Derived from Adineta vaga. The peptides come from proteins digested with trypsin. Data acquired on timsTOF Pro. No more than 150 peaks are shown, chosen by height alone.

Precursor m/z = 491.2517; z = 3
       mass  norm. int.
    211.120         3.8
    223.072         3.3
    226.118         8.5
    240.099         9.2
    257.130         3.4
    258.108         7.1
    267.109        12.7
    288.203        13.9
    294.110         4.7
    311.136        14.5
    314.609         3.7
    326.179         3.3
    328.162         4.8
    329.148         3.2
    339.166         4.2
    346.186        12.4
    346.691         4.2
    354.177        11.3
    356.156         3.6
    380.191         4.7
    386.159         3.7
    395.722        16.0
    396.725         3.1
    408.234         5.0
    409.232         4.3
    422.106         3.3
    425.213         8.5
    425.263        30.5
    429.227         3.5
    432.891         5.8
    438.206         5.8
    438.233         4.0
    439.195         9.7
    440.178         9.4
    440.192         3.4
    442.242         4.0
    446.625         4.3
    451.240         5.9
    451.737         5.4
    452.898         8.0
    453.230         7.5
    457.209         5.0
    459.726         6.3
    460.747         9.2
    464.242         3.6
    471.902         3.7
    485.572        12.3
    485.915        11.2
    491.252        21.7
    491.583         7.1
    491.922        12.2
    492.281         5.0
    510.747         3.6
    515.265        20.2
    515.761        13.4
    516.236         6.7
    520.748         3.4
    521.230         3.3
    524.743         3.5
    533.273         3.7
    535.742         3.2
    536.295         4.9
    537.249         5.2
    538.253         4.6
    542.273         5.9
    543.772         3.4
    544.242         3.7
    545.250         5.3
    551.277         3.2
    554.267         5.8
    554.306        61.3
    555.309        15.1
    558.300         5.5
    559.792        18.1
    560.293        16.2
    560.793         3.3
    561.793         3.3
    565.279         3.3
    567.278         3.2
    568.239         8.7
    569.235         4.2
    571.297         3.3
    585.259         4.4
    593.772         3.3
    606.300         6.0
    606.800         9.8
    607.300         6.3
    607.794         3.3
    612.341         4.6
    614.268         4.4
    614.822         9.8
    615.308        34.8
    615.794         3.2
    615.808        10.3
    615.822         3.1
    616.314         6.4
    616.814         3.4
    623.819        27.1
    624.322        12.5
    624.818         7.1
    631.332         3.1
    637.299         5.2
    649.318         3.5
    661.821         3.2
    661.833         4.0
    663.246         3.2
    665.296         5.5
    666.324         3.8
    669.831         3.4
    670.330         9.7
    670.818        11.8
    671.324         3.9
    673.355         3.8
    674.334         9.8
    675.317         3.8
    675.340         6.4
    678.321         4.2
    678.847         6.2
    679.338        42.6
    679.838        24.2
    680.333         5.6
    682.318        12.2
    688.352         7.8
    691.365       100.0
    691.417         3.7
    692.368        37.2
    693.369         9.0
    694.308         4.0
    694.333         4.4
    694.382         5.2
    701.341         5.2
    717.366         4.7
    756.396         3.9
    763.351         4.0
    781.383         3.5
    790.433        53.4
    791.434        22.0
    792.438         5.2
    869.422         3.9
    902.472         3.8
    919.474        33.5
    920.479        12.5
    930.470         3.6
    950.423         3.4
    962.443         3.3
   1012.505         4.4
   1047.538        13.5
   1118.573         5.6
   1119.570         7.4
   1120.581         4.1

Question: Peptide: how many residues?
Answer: Residues: 12.

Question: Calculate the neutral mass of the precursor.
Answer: The calculation (m/z − 1.00728) × 3 returns 1470.733 Da.

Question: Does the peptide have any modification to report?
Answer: No reportable modification.

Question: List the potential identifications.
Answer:
1) PQQAQEVHEHLR (confident, 99%)

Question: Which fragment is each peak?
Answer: y2 at 288.20, y3 at 425.26, y4 at 554.31, y5 at 691.37, y5++ at 346.19, y6 at 790.43, y6++ at 395.72, y7 at 919.47, y8 at 1047.54, y9 at 1118.57, y9++ at 559.79, y10++ at 623.82, b2 at 226.12, b3 at 354.18, b4 at 425.21, b6 at 682.32, b7 at 781.38, b8++ at 459.73, b11++ at 649.32, y3-NH3 at 408.23, y4-H2O at 536.30, y5-H2O at 673.36, y5-NH3 at 674.33, y7-H2O++ at 451.24, y8-H2O++ at 515.27, y9-NH3++ at 551.28, y10-NH3++ at 615.31, y11-H2O++ at 678.85, y11-NH3++ at 679.34, b6-NH3 at 665.30, parent-NH3+++ at 485.57, parent+++ at 491.25, int. QE-H2O at 240.10, int. QE at 258.11, int. HE at 267.11, int. AQE-H2O at 311.14, int. QQA at 328.16, int. AQE at 329.15, int. EHL at 380.19, y5++ M+1 at 346.69, y7-H2O++ M+1 at 451.74, parent+++ M+1 at 491.58, parent+++ M+2 at 491.92, y4 M+1 at 555.31, y9++ M+1 at 560.29, y9++ M+2 at 560.79, y10-NH3++ M+1 at 615.81, y10-NH3++ M+2 at 616.31, y10-NH3++ M+3 at 616.81, y10++ M+1 at 624.32, y10++ M+2 at 624.82, y5-NH3 M+1 at 675.34, y11-NH3++ M+1 at 679.84, y5 M+1 at 692.37, y5 M+2 at 693.37, y6 M+1 at 791.43, y6 M+2 at 792.44, y7 M+1 at 920.48, y9 M+1 at 1119.57, y9 M+2 at 1120.58

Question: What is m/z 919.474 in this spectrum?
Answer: The ion y7 accounts for m/z 919.474: the last 7 residues (EVHEHLR), charge 1+.

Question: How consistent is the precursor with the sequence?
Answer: Calculation gives m/z 491.2515, hence an error of +0.3 ppm.